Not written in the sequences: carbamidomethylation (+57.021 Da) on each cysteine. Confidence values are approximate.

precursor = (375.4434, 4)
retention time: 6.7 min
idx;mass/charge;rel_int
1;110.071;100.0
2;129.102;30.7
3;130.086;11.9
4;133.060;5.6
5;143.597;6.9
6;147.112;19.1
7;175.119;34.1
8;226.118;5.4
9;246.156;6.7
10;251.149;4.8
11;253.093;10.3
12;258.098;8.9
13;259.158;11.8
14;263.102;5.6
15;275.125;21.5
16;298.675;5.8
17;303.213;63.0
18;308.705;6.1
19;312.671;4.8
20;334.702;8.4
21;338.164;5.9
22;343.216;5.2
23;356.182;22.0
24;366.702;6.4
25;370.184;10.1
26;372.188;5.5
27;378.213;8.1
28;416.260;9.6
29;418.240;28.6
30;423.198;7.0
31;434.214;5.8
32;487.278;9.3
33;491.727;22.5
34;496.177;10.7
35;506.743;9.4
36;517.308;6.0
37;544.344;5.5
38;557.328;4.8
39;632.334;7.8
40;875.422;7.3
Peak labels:
175.119: y1
303.213: y2
418.240: y3
517.308: y4
259.158: y4²⁺
632.334: y5
875.422: y7
506.743: y8²⁺
338.164: y8³⁺
275.125: b2
487.278: b4
312.671: b5²⁺
370.184: b6²⁺
434.214: b7²⁺
491.727: b8²⁺
143.597: y2-NH3²⁺
372.188: y6-NH3²⁺
356.182: b3-H2O
251.149: int LH
253.093: int HD
496.177: int HDQN(deam)
110.071: imm(H)
Leading candidate: HHVLHDQN(deam)VDKR
Reliability: high
PTMs: deamidation on N8
Cleavages seen: 9 of 11
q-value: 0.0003
Taxon: Homo sapiens
Observed mass: 1497.744 Da
Residues the ladder does not order: V3-L4

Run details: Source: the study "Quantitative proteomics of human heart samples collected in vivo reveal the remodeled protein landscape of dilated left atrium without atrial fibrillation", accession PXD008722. Species sampled: Homo sapiens. Sample conditions: material: right atrium biopsy; clinical group: mitral valve regurgitation; fraction: 1. Protease: trypsin. Instrument and fragmentation method: Q Exactive, HCD.